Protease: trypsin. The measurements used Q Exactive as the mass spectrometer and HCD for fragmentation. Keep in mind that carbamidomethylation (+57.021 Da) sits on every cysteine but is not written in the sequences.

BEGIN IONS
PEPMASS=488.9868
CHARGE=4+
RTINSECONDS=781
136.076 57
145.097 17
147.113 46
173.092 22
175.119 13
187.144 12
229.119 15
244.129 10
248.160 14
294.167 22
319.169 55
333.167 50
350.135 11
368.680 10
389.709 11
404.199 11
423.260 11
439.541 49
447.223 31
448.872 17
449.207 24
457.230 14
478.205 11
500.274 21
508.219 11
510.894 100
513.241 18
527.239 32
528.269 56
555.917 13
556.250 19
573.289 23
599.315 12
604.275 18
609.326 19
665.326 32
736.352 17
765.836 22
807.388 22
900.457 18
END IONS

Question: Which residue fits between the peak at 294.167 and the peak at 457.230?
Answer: Peak-to-peak difference 163.063; matches tyrosine (Y), residue mass 163.063.

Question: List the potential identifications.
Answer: RHYAHIDCPGHADYIK
Probability: 99%

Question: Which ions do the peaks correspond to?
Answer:
- immonium Y, 136.08
- y1, 147.11
- b3++, 229.12
- b2, 294.17
- b5++, 333.17
- internal-ADY, 350.14
- b6++, 389.71
- y3, 423.26
- b7++, 447.22
- b11+++, 448.87
- b11+++ 13C, 449.21
- b3, 457.23
- internal-PGHAD, 478.21
- a4, 500.27
- b13+++, 510.89
- b8++, 527.24
- b4, 528.27
- b10++, 604.28
- y5, 609.33
- b5, 665.33
- b13++, 765.84
- y8, 900.46

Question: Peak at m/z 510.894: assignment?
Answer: m/z 510.894 is assigned as b13+++, that is, the first 13 residues (RHYAHIDCPGHAD), charge 3+.